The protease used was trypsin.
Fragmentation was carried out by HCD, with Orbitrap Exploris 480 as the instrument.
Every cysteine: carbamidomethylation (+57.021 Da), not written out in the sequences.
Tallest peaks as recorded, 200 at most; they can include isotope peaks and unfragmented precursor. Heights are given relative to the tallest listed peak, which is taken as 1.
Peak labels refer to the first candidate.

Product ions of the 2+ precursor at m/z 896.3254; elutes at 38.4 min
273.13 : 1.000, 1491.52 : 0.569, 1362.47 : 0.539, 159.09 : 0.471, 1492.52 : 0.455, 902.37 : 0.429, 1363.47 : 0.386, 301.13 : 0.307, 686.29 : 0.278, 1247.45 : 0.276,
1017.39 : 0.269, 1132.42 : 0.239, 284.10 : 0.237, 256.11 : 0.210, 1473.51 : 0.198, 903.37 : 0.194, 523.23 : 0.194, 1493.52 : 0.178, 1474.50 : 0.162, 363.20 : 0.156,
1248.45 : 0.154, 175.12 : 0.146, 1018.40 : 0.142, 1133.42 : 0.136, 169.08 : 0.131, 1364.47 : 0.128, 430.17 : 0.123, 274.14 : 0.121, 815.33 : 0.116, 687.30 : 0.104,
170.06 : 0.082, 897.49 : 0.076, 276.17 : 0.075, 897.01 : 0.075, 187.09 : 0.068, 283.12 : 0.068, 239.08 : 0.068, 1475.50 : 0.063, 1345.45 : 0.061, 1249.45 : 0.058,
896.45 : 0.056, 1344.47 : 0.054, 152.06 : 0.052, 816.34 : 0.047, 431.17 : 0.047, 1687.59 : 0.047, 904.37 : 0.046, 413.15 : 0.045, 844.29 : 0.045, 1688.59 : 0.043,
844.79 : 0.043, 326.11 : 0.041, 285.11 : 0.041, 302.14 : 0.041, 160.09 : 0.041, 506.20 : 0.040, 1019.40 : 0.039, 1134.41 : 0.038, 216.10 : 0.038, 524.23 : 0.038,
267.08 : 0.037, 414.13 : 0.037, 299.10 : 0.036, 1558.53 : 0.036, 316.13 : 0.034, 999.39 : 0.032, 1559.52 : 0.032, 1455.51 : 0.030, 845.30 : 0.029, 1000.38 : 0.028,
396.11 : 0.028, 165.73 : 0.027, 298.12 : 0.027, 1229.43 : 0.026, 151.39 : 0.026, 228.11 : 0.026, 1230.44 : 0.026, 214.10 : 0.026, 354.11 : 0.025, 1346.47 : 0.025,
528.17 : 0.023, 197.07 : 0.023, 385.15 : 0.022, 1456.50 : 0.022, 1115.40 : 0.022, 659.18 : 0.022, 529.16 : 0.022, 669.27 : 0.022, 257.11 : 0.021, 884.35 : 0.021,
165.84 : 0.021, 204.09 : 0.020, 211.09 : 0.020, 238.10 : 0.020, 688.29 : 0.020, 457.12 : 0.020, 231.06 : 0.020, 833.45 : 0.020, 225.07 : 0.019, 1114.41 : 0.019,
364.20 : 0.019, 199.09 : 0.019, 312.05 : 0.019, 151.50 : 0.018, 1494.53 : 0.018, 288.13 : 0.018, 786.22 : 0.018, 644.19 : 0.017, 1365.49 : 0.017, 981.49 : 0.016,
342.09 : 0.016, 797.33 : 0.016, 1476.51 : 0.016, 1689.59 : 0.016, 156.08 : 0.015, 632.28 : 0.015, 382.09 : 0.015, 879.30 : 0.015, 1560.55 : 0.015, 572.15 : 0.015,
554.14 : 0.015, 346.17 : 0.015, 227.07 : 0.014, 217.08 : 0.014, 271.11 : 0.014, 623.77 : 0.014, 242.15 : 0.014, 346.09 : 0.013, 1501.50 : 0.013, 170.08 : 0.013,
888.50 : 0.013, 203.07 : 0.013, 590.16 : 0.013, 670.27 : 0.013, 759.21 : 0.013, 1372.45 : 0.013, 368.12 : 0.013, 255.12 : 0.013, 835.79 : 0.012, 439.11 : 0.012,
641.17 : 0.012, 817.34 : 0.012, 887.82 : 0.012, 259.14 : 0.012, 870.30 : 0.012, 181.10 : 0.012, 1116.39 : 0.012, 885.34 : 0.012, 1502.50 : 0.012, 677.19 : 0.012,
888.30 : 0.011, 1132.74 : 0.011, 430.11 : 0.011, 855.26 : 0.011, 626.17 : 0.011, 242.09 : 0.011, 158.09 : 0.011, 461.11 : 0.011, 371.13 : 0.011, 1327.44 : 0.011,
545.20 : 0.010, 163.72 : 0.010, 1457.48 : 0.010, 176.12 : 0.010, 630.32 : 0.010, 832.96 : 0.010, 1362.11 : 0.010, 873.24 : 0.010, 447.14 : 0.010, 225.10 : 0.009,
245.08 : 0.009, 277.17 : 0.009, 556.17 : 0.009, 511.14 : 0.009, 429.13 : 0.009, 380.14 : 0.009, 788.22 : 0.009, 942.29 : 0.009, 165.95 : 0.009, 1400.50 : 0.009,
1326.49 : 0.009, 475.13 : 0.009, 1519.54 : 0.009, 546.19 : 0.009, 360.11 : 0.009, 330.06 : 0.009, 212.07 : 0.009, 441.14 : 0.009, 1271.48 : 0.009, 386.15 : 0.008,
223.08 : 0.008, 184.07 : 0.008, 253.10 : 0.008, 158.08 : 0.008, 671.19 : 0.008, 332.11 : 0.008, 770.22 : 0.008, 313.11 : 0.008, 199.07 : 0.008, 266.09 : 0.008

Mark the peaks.
175.12 y1, 276.17 y2, 363.20 y3, 523.23 y4, 686.29 y5, 815.33 y6, 902.37 y7, 1017.39 y8, 1132.42 y9, 1247.45 y10, 1362.47 y11, 1491.52 y12, 301.13 b2, 430.17 b3, 545.20 b4, 158.09 y1-NH3, 259.14 y2-NH3, 346.17 y3-NH3, 506.20 y4-NH3, 669.27 y5-NH3, 797.33 y6-H2O, 884.35 y7-H2O, 885.34 y7-NH3, 999.39 y8-H2O, 1114.41 y9-H2O, 1115.40 y9-NH3, 1229.43 y10-H2O, 1344.47 y11-H2O, 1345.45 y11-NH3, 1473.51 y12-H2O, 283.12 b2-H2O, 284.10 b2-NH3, 413.15 b3-NH3, 528.17 b4-NH3, 273.13 a2, 887.82 precursor-NH3^2, 203.07 internal DS, 217.08 internal SE, 227.07 internal ED-H2O, 231.06 internal DD, 245.08 internal ED, 288.13 internal WE-CO, 298.12 internal WE-H2O, 316.13 internal WE, 332.11 internal DSE, 342.09 internal EDD-H2O, 346.09 internal DDD, 360.11 internal EDD, 380.14 internal SEY, 447.14 internal DDSE, 461.11 internal DDDD, 475.13 internal EDDD, 159.09 immonium W, 160.09 immonium W M+1, 176.12 y1 M+1, 277.17 y2 M+1, 285.11 b2-NH3 M+1, 364.20 y3 M+1, 524.23 y4 M+1, 670.27 y5-NH3 M+1, 687.30 y5 M+1, 816.34 y6 M+1, 903.37 y7 M+1, 904.37 y7 M+2, 1018.40 y8 M+1, 1019.40 y8 M+2, 1116.39 y9-NH3 M+1, 1133.42 y9 M+1, 1230.44 y10-H2O M+1, 1248.45 y10 M+1, 1249.45 y10 M+2, 1346.47 y11-NH3 M+1, 1363.47 y11 M+1, 1364.47 y11 M+2, 1474.50 y12-H2O M+1, 1475.50 y12-H2O M+2, 1476.51 y12-H2O M+3, 1492.52 y12 M+1, 1493.52 y12 M+2, 1494.53 y12 M+3

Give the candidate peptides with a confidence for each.
NWEDDDDSEYCSTR [99%]

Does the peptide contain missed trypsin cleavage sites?
Missed cleavages: none.

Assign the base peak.
That's a2 at m/z 273.13, in other words the first 2 residues (NW), charge 1+, minus CO.